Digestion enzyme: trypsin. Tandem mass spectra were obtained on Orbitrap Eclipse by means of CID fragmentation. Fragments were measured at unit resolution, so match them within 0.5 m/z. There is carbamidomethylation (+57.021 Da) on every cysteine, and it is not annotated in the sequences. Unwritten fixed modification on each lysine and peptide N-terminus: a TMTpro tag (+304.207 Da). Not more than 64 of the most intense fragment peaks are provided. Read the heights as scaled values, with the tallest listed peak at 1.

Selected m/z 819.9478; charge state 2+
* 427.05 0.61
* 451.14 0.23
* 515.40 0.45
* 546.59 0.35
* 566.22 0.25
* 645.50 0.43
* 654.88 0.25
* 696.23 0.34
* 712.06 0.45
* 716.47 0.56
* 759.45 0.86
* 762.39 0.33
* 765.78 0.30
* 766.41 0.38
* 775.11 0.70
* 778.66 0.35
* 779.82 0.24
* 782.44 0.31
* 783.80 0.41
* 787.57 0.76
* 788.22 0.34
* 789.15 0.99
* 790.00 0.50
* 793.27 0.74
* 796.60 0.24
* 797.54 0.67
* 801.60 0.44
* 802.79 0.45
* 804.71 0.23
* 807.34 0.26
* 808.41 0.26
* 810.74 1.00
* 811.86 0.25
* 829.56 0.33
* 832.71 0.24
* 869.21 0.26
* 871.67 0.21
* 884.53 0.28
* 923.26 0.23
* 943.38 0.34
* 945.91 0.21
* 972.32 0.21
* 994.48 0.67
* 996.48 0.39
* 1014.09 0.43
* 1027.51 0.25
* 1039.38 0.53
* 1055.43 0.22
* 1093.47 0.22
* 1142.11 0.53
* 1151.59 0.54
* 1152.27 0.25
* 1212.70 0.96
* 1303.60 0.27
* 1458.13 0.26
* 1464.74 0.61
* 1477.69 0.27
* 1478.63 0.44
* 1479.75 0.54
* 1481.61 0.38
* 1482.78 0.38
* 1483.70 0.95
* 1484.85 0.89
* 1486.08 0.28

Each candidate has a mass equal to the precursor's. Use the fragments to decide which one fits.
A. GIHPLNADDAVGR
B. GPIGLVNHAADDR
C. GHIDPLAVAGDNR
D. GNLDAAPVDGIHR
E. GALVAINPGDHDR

Best fit: E

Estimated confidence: 99%
Matched peaks:
| m/z | ion |
|---|---|
| 696.23 | y6 |
| 994.48 | y9 |
| 1093.47 | y10 |
| 645.50 | b4 |
| 716.47 | b5 |
| 829.56 | b6 |
| 1212.70 | b10 |
| 1464.74 | b12 |
| 810.74 | prec-H2O^2 |